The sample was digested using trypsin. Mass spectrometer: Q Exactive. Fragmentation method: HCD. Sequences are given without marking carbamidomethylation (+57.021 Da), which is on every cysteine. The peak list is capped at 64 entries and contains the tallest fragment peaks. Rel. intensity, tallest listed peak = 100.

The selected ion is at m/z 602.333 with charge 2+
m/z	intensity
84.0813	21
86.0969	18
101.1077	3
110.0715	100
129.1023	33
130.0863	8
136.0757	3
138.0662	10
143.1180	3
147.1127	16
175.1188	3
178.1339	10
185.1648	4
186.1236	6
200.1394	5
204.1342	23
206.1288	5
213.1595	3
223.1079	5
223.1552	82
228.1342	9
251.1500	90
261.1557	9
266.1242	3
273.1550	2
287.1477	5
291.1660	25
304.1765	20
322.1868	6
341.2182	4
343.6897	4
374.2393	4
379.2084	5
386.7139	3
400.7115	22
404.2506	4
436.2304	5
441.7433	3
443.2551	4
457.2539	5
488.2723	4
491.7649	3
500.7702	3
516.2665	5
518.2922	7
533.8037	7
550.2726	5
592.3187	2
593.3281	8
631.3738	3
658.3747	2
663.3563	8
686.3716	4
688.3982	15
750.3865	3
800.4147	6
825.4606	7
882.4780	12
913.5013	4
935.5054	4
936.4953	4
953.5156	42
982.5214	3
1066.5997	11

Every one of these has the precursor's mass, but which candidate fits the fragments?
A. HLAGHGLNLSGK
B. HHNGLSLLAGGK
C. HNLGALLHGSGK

A, which is HLAGHGLNLSGK.

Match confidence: near certain
Peak identities:
mz,ion
147.11,y1
204.13,y2
291.17,y3
404.25,y4
518.29,y5
631.37,y6
688.40,y7
825.46,y8
882.48,y9
441.74,y9++
953.52,y10
1066.60,y11
533.80,y11++
251.15,b2
322.19,b3
379.21,b4
516.27,b5
287.15,b6++
686.37,b7
343.69,b7++
800.41,b8
400.71,b8++
913.50,b9
457.25,b9++
500.77,b10++
129.10,y1-H2O
130.09,y1-NH3
186.12,y2-H2O
273.16,y3-H2O
935.51,y10-H2O
936.50,y10-NH3
304.18,b3-H2O
982.52,b10-H2O
491.76,b10-H2O++
223.16,a2
488.27,a5
658.37,a7
593.33,precursor-H2O++
200.14,int LN-CO
228.13,int LN
266.12,int AGH
341.22,int LNL
84.08,K-NH3 immonium
86.10,L/I immonium
101.11,K immonium
110.07,H immonium